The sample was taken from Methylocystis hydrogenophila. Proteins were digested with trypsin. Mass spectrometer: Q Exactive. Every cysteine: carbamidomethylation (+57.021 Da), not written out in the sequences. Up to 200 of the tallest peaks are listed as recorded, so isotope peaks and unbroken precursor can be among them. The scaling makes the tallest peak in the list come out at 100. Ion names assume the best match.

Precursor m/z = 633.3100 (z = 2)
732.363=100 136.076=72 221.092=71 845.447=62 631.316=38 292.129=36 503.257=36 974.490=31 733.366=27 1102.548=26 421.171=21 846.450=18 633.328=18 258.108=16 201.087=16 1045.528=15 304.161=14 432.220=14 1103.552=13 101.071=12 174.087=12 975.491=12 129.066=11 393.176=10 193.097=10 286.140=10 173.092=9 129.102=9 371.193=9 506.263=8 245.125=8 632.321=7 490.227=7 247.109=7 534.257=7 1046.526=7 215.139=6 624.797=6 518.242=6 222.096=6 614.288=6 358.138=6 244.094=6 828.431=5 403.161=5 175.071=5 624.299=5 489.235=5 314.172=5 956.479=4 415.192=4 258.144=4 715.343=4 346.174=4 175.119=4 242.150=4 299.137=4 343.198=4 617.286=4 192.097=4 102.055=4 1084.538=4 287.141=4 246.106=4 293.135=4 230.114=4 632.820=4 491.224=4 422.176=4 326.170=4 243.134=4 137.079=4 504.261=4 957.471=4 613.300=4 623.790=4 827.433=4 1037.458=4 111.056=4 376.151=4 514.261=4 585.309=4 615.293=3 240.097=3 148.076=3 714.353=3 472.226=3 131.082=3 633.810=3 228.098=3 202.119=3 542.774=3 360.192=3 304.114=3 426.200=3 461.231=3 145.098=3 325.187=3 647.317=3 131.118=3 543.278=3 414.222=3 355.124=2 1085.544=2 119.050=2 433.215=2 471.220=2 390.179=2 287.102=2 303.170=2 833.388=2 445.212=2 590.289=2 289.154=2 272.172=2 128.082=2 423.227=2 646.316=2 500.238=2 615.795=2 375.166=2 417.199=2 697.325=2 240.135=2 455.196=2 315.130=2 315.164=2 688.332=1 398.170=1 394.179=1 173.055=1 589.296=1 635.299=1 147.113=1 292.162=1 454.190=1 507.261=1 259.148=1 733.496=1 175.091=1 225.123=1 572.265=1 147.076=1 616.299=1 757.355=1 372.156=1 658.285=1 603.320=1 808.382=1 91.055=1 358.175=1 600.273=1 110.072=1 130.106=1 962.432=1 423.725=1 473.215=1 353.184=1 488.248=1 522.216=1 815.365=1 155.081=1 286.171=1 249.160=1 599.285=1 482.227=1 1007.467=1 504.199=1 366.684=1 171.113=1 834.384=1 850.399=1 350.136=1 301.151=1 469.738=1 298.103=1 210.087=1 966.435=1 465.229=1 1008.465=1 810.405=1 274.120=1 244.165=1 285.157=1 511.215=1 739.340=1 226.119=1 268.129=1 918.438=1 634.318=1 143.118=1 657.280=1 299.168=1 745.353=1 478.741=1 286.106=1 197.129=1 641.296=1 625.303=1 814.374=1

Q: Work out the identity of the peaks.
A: 101.071: Q immonium, 102.055: E immonium, 129.066: internal GA, 136.076: Y immonium, 137.079: Y immonium isotope, 173.092: internal AE-CO, 193.097: a2, 197.129: internal LT-H2O, 201.087: internal AE, 202.119: internal TQ-CO, 215.139: internal LT, 221.092: b2, 222.096: b2 isotope, 225.123: internal EL-H2O, 230.114: internal TQ, 240.097: internal GAE-H2O, 243.134: internal EL, 258.108: internal GAE, 274.120: b3-H2O, 292.129: b3, 293.135: b3 isotope, 301.151: internal TQA, 304.161: y2, 314.172: internal AEL, 325.187: internal LTQ-H2O, 343.198: internal LTQ, 358.175: y6-NH3^2+, 366.684: y6^2+, 371.193: internal GAEL, 393.176: a4, 394.179: a4 isotope, 403.161: b4-H2O, 414.222: y7-H2O^2+, 415.192: y3-NH3, 421.171: b4, 422.176: b4 isotope, 423.227: y7^2+, 423.725: y7^2+ isotope, 432.220: y3, 478.741: y8-H2O^2+, 503.257: y4, 504.261: y4 isotope, 506.263: a5, 514.261: y9-H2O^2+, 534.257: b5, 542.774: y10-H2O^2+, 543.278: y10-H2O^2+ isotope, 613.300: y5-H2O, 614.288: y5-NH3, 615.293: y5-NH3 isotope, 616.299: y5-NH3 2nd isotope, 624.299: precursor-H2O^2+, 624.797: precursor-NH3^2+, 625.303: precursor-NH3^2+ isotope, 631.316: y5, 632.321: y5 isotope, 635.299: b6, 714.353: y6-H2O, 715.343: y6-NH3, 732.363: y6, 733.366: y6 isotope, 745.353: b7-H2O, 827.433: y7-H2O, 845.447: y7, 846.450: y7 isotope, 956.479: y8-H2O, 974.490: y8, 975.491: y8 isotope, 1045.528: y9, 1046.526: y9 isotope, 1084.538: y10-H2O, 1085.544: y10-H2O isotope, 1102.548: y10, 1103.552: y10 isotope

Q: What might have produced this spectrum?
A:
1) YGAELTQAQRE (very high)

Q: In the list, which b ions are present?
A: b2, b3, b4, b5 and b6.